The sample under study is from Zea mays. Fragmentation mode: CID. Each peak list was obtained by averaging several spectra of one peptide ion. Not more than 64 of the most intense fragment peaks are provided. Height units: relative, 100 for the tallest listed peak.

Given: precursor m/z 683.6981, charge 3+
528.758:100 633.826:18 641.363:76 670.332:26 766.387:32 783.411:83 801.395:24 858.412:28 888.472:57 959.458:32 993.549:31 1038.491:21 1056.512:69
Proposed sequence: VVENLDLPLPTGC[Carbamidomethyl]PQLGAR (fairly confident)
Formula: C89H149N25O28S
Calculated mass: 2048.0725 Da
Share of listed intensity explained: 90%
Ions assigned: 528.758 (y10^2), 783.411 (b7), 641.363 (y6), 1056.512 (y10), 766.387 (b7-NH3), 959.458 (y9), 993.549 (b9), 858.412 (y8), 670.332 (b6), 801.395 (y7), 1038.491 (y10-H2O), 633.826 (y12^2)